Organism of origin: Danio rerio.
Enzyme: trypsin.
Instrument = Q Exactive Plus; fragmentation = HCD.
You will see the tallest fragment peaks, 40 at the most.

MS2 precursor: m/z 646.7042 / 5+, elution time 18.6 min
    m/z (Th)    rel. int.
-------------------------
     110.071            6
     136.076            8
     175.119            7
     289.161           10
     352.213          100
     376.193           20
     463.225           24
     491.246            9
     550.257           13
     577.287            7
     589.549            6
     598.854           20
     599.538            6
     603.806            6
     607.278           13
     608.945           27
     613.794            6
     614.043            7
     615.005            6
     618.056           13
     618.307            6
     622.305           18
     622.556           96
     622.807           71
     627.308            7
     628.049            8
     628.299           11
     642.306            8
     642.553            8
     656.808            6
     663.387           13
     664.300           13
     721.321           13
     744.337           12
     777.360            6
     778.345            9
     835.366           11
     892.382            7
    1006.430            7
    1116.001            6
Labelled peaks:
immonium H	110.071
immonium Y	136.076
y1	175.119
y3	289.161
b4-H3PO4 2+	352.213
y4	376.193
y5	463.225
b6-H2O 2+	491.246
y6	550.257
b8 2+	577.287
y7	607.278
y8	664.300
y9	721.321
y25 3+	744.337
y10	778.345
y11	835.366
y12	892.382
y14	1006.430
y25 2+	1116.001
Peptide call: (tmt)-RPHT(ph)PTPGIYMGRPTHN(deam)GGGGGGGGSSSGGR (prob. 80%); alternatively (tmt)-RPHT(ph)PTPGIYMGRPTHNGGGGGGGGSSSGGR as its M+1 isotope (prob. 10%)
Deamidation and a 13C precursor both add about 1 Da.
Protein match: Transformer-2 protein homolog alpha (tra2a, Q7T2A0)
Protein positions: 215-245
Species: Danio rerio